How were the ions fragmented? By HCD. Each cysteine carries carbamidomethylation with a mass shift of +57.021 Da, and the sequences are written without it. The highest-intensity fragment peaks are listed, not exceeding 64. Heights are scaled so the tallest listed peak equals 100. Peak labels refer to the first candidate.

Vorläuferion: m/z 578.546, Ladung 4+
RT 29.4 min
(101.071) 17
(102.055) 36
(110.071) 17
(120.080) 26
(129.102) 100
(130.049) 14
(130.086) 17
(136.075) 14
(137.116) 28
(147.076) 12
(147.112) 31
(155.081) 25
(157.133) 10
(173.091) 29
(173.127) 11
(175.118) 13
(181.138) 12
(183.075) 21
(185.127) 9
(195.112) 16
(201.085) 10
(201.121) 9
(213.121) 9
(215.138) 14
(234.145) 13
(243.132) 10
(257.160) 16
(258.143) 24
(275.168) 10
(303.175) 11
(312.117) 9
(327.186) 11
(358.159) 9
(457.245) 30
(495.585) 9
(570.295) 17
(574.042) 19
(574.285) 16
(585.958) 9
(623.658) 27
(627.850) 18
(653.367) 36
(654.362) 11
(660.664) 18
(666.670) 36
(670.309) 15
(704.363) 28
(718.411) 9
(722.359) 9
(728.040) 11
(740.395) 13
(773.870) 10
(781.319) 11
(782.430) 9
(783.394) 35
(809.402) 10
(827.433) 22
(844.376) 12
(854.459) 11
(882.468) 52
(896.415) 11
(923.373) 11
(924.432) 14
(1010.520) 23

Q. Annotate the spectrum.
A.
147.112: y1
234.145: y2
627.850: y11++
457.245: y12+++
495.585: y13+++
585.958: y15+++
623.658: y16+++
666.670: y17+++
704.363: y18+++
728.040: y19+++
201.085: b2
827.433: b7
722.359: b19+++
129.102: y1-H2O
130.086: y1-NH3
183.075: b2-H2O
809.402: b7-H2O
924.432: b8-H2O
102.055: a1
173.091: a2
574.042: prec-H2O++++
574.285: prec-NH3++++
136.075: imm Y

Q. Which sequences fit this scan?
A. EALELRDN(+0.98)DKTRYMGKGVSK [very high]

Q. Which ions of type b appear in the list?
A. b2, b7 and b19.

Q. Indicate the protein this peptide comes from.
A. Alpha-enolase (ENO1, P06733), residues 45 to 64.